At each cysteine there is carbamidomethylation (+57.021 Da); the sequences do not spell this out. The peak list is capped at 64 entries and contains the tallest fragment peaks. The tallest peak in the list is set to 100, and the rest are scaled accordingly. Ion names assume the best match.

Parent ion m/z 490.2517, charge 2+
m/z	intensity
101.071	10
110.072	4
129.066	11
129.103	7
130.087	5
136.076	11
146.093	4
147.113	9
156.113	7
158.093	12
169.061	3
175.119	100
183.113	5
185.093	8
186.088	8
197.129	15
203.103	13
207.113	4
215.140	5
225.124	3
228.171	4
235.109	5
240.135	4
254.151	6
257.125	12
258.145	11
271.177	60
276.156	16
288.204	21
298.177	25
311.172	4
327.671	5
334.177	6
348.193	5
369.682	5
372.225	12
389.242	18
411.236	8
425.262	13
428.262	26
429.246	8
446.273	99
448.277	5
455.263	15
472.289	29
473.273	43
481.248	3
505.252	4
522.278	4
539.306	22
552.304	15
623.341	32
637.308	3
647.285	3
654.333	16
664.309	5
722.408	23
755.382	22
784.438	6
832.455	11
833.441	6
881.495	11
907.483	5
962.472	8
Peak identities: 101.071 immonium Q, 110.072 immonium H, 158.093 y_1-NH3, 175.119 y_1, 197.129 a_2, 207.113 b_2-H2O, 225.124 b_2, 271.177 y_2-NH3, 288.204 y_2, 298.177 a_3, 327.671 y_5^2, 369.682 y_6-NH3^2, 425.262 y_3, 481.248 prec-H2O^2, 522.278 y_4-NH3, 539.306 y_4, 637.308 y_5-NH3, 654.333 y_5, 755.382 y_6
Interpretation: [Gln->pyro-Glu]-QLTDNHIR (99%)
Elemental formula: C41H66N14O14 | Explained intensity: 38% | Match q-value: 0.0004 | Observed mass: 978.489 Da

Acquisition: Species listed for the study: Homo sapiens and Mus musculus. Recorded for this sample: material: testis lysate; treatment: anti-WSB2 pull-down. Protease used: trypsin. MS/MS acquired on Orbitrap Fusion Lumos. Processing: isotope clusters collapsed and converted to charge 1; other peaks left as measured.